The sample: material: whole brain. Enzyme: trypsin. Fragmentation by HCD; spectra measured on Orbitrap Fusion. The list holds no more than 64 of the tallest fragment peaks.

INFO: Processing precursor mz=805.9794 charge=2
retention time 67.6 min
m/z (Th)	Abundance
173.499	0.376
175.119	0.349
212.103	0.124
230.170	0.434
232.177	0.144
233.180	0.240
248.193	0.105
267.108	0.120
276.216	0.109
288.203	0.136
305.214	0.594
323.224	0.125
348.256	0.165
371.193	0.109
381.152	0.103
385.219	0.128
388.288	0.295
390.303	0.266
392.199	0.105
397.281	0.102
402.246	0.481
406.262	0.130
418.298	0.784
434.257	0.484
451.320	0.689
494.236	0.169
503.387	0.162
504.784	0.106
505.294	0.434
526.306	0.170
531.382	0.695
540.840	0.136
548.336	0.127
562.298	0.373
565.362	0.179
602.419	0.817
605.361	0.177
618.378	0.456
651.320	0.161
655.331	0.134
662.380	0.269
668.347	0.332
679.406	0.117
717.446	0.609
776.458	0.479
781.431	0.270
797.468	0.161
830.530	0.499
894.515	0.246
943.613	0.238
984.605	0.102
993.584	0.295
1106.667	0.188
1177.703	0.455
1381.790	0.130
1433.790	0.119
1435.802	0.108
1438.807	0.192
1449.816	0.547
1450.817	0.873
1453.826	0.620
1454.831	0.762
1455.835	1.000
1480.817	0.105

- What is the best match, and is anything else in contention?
  [TMTpro]-EALVIIHENIR (almost certain, 99%)

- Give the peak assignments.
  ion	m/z
y1	175.119
y2	288.203
cleaved tag	305.214
int HEN	381.152
y3-17	385.219
int ALVI	397.281
y3	402.246
a1	406.262
b1	434.257
int IHEN	494.236
b2	505.294
b7^2	540.840
b8^2	605.361
b3	618.378
y5-17	651.320
b9^2	662.380
y5	668.347
b4	717.446
y6	781.431
precursor-17^2	797.468
b5	830.530
y7	894.515
b6	943.613
y8	993.584
y9	1106.667
y10	1177.703

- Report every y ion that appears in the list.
  y1, y2, y3, y5, y6, y7, y8, y9 and y10.

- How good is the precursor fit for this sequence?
  The deviation from the calculated m/z of 805.9811 is -2.1 ppm.

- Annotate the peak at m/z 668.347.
  That's y5 at m/z 668.347, in other words the last 5 residues (HENIR), charge 1+.

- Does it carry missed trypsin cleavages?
  None were missed.